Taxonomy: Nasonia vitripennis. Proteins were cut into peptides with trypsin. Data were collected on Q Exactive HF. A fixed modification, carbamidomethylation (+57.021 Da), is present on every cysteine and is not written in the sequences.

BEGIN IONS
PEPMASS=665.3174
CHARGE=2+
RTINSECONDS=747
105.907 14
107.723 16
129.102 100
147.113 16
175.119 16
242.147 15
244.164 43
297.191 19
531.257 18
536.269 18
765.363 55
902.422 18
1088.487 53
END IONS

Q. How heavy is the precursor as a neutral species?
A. With 1.00728 as the proton mass, (m/z − 1.00728) × 2 = 1328.620 Da.

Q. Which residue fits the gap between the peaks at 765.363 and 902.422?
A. With a residue mass of 137.059, histidine (H) matches the gap of 137.059.

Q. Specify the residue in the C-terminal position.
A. R, that is, arginine.

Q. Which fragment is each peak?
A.
175.12  y1 +R
531.26  y4 +NQN
765.36  y6 +AY
902.42  y7 +H
1088.49  y9 +DA
242.15  b2 +LQ

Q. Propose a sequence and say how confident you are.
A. LQDAHAYNQNR
Confidence in the match: near certain
Could also be: -

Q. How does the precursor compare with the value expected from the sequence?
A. The theoretical m/z is 665.3184, which gives an error of -1.4 ppm.